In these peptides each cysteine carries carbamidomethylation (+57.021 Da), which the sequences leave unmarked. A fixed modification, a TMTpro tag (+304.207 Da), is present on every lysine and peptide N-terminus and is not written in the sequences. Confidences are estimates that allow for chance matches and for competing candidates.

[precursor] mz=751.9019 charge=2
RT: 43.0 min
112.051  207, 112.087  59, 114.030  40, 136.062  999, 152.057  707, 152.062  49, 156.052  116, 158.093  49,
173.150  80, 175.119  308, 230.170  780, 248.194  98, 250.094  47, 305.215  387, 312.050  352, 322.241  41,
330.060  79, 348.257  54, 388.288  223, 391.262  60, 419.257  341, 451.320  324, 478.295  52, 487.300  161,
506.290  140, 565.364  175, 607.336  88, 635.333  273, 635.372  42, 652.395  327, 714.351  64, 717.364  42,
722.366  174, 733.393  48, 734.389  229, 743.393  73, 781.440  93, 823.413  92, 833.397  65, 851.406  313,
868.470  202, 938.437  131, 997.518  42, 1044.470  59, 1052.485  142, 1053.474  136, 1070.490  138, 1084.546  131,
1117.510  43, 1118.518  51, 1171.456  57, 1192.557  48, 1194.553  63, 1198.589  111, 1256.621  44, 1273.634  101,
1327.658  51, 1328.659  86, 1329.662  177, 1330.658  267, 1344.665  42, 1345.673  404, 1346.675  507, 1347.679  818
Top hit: NSESESNK
Confidence in the match: confident, 99%
Mods: only the fixed ones; Chemical formula: C49[13C]14H105N13[15N]4O24; Precursor mass error: +1.5 ppm; Intensity explained: 31%; Backbone bonds with an ion: 7 of 7; Protein match: Nuclear pore complex protein Nup50 (NUP50, Q9UKX7); Organism: Homo sapiens
Explained peaks: 305.215 [cleaved tag], 391.262 [a1], 419.257 [b1], 451.320 [y1], 478.295 [a2], 506.290 [b2], 565.364 [y2], 607.336 [a3], 635.333 [b3], 635.372 [y3-NH3], 652.395 [y3], 722.366 [b4], 743.393 [prec-NH3 2+], 781.440 [y4], 823.413 [a5], 833.397 [b5-H2O], 851.406 [b5], 868.470 [y5], 938.437 [b6], 997.518 [y6], 1052.485 [b7], 1084.546 [y7]

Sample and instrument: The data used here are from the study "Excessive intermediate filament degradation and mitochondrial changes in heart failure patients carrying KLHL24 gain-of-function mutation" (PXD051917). The sample originates from Homo sapiens. Proteins were subjected to digestion with trypsin. Note that the data were acquired on Orbitrap Exploris 480 with HCD fragmentation.